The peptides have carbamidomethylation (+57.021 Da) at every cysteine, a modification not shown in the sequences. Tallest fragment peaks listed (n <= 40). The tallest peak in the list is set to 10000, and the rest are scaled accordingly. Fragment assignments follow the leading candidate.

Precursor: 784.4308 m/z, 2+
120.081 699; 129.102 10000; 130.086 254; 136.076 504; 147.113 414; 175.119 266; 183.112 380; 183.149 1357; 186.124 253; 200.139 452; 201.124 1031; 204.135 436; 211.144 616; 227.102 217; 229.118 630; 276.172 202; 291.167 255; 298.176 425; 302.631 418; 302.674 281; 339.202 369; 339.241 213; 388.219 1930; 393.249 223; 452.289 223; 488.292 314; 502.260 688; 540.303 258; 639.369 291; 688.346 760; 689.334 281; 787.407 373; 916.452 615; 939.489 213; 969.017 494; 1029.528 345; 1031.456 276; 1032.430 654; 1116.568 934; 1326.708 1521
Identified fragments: 129.102 y1-H2O; 388.219 y4; 1326.708 y12; 1116.568 y10; 688.346 y6; 502.260 y5; 916.452 y8; 204.135 y2; 298.176 int PIS; 147.113 y1; 787.407 y7; 339.202 b3; 1029.528 y9; 639.369 int PISIEV; 540.303 int PISIE; 291.167 y3; 130.086 y1-NH3; 186.124 y2-H2O; 452.289 b4; 339.241 int KPI
Match: [Acetyl]-AKPISIEVWNPSGK
P(correct): 0.99
Modified residues: acetylation on the N-terminus; Molecular formula: C72H114N18O21; Theoretical neutral mass: 1566.8406 Da; Bond coverage: 12 of 13; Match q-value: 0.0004; Protein match: glycerate dehydrogenase (BRADI_3g00330v3, A0A0Q3J335); Protein's organism: Brachypodium distachyon; Neutral mass: 1566.847 Da; Residues whose order the peaks leave open: A1-K2

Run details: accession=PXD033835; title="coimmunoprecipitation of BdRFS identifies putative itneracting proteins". Taxonomy: Brachypodium distachyon. Experimental condition: material: leaf; health: healthy; extract: co-immunoprecipitation eluate, in-gel trypsin digest. Peptides were generated by digestion with trypsin. The instrument was Q Exactive HF, and the fragmentation method was HCD.